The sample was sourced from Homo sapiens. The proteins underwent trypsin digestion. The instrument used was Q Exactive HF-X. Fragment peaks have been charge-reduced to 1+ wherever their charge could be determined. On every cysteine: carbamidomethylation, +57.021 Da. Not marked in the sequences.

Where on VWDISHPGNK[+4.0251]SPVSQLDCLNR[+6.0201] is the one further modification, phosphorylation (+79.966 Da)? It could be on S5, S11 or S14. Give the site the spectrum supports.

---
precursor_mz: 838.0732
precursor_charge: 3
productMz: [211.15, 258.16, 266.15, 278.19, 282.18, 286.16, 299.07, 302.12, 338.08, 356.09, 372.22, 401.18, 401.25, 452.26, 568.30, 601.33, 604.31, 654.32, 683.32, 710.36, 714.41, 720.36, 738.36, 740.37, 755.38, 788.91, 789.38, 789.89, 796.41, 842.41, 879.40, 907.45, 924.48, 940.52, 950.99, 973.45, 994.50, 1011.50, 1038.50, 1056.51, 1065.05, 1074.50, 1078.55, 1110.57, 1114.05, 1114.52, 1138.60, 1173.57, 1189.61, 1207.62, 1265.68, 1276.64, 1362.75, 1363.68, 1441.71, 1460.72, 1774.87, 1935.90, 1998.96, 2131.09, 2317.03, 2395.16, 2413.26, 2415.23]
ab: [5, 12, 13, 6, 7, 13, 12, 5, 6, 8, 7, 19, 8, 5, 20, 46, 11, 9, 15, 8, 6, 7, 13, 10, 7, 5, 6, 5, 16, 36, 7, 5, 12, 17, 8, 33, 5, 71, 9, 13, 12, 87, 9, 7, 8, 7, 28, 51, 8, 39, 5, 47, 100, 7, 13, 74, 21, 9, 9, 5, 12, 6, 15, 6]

Looking at y8 at 1011.50 and y9 at 1110.57, the match is with S11, not with S14. The modification must be on S11, not on S5, to fit b6 at 738.36, b10 at 1138.60 and y15 at 1774.87. Localized to S11: VWDISHPGNK[+4.0251]S[+79.9663]PVSQLDCLNR[+6.0201].

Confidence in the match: 0.99
Fragment matches:
m/z 258.16: a2
m/z 286.16: b2
m/z 401.18: b3
m/z 401.25: int. PGNK[+4.0251]
m/z 568.30: y4
m/z 604.31: y10^2
m/z 683.32: y5
m/z 710.36: a6
m/z 720.36: b6-H2O
m/z 738.36: b6
m/z 796.41: y6
m/z 907.45: y7-NH3
m/z 924.48: y7
m/z 950.99: y17-H3PO4^2
m/z 1011.50: y8
m/z 1065.05: y19-H3PO4^2
m/z 1110.57: y9
m/z 1114.05: y19^2
m/z 1138.60: b10
m/z 1189.61: y10-H2O
m/z 1207.62: y10
m/z 1276.64: y11-H3PO4
m/z 1774.87: y15
m/z 1998.96: y17
m/z 2395.16: y20-H2O